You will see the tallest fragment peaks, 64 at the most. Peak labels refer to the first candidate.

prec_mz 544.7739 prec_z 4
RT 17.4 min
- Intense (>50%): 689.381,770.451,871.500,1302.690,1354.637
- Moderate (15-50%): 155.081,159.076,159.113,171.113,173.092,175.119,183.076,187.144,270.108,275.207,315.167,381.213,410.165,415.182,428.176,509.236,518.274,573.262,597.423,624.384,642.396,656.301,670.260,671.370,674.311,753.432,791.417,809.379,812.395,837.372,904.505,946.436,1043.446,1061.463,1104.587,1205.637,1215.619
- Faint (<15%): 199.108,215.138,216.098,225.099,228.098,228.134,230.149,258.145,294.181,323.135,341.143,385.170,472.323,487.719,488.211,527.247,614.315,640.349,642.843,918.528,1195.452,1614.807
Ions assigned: y2 at 275.21; y6 at 689.38; y8 at 918.53; y10 at 1104.59; y11 at 1205.64; y12 at 1302.69; y6-H2O at 671.37; y12-H2O++ at 642.84; y15-NH3 at 1614.81; b2-H2O at 183.08; b3-H2O at 270.11; b4-H2O at 341.14; b5-H2O at 428.18; b6-H2O at 527.25; a2 at 173.09; internal-ASV at 258.15; internal-SVQ at 315.17; internal-PTGE at 385.17; internal-PTTD at 415.18; internal-PTGETK at 614.32
What it could be:
1) EASASVQSNPTGETKPTTDKK (0.90)
Monoisotopic mass: 2175.0655 Da | Error: +0.4 ppm | Intensity explained: 35% | Bonds covered: 6 of 20 | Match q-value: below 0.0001 | Protein: UV excision repair protein RAD23 (Rad23, A9CBJ4) | Residues the ladder does not order: E1-N9, G12-E13, T14-K15, P16-D19

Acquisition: Sample origin: Schistosoma mansoni. Experimental condition: material: male head; time: adult, 45 days after mouse infection; sex: male. Protein digestion was performed with trypsin.